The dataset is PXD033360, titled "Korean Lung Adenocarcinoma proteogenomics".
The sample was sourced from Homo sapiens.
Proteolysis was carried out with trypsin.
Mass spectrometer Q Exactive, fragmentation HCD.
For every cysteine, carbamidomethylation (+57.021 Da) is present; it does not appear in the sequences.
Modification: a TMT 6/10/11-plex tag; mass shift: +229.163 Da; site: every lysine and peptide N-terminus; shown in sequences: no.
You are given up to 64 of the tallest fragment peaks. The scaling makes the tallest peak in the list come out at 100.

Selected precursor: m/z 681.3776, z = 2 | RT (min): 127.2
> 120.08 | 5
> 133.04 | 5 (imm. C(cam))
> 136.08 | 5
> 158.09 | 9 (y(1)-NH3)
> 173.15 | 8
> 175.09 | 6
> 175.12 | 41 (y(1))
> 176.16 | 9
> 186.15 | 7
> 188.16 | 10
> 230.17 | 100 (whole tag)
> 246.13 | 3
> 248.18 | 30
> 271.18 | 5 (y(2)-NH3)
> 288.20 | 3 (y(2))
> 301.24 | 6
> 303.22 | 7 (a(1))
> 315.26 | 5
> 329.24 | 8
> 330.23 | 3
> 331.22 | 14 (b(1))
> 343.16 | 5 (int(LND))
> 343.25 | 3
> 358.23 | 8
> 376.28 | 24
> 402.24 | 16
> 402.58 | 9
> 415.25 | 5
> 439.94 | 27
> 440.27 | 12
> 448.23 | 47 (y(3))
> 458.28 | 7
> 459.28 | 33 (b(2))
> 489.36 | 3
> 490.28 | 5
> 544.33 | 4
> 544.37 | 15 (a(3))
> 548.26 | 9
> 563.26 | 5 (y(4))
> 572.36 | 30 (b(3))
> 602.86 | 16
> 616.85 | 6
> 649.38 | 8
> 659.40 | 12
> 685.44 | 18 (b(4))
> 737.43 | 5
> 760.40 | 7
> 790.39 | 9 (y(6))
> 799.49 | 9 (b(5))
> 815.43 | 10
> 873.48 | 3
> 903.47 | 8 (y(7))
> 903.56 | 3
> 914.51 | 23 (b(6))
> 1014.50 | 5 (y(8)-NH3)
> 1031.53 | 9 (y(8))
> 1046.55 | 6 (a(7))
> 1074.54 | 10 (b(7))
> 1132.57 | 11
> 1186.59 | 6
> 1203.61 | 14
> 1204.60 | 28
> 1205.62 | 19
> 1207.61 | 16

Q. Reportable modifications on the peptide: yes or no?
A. None to report.

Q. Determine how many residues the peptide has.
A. Peptide length = 9 residues.

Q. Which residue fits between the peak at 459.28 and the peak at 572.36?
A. A gap of 113.08 fits leucine or isoleucine (L/I), residue mass 113.08.

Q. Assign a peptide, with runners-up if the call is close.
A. TQILNDCLR
Probability: 90%